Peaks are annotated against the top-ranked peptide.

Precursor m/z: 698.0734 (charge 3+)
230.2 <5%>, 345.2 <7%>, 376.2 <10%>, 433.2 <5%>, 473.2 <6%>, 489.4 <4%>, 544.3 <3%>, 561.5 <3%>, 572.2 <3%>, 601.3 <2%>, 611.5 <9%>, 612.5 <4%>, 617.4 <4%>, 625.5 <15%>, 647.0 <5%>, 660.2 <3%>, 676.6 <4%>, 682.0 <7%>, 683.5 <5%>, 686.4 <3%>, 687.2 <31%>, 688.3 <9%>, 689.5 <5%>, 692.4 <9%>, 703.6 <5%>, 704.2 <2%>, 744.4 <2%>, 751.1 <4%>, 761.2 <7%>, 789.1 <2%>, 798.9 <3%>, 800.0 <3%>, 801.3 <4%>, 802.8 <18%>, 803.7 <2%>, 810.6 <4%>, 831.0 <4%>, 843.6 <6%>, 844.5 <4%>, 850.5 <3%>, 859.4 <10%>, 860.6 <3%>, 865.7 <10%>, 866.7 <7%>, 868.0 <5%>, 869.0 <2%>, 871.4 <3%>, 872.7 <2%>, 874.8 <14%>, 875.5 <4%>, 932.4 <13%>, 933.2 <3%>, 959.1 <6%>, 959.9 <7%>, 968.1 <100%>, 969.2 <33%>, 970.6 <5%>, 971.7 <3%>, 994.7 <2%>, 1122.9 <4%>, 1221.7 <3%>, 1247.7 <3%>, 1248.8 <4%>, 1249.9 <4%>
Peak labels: 376.2 y1+ +K[+229.1629]; 489.4 y2+ +L; 617.4 y3+ +Q; 843.6 y5+ +LL; 994.7 y6+ +E[+21.9819]; 1221.7 y8+ +VQ; 611.5 y8++; 647.0 y9++ +A; 703.6 y10++ +I; 810.6 y12++ +VD; 874.8 y13++ +Q; 345.2 b1+ +[+229.1629]-D; 473.2 b2+ +Q; 572.2 b3+ +V; 687.2 b4+ +D; 871.4 b6+ +IA; 970.6 b7+ +V; 625.5 b9++ +QE[+21.9819]; 682.0 b10++ +L; 802.8 b12++ +LQ; 859.4 b13++ +L; 865.7 y13-H2O++; 544.3 a3+; 692.4 p-H2O+++; 688.3 b4+ M+1; 844.5 y5+ M+1; 971.7 b7+ M+1
Peptide call: [+229.1629]-DQVDIAVQELLQLK[+229.1629] plus a sodium ion in place of a proton (+21.982 Da), site not determined
Probability correct: 0.90
Other contenders: none close
From protein: Bifunctional glutamate/proline--tRNA ligase (EPRS1, P07814)
Position in protein: 926-939
Taxon: Homo sapiens

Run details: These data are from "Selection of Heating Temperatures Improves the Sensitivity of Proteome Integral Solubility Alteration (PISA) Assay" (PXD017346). The biological source of the sample is Homo sapiens. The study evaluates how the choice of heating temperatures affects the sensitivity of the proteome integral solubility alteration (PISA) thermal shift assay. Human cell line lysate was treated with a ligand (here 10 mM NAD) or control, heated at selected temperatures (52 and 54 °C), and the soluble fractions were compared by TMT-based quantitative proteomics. Recorded for this sample: material: cell line lysate. Cleavage enzyme: trypsin. Acquisition: CID on Orbitrap Fusion. Fragment m/z values are accurate only to about 0.5.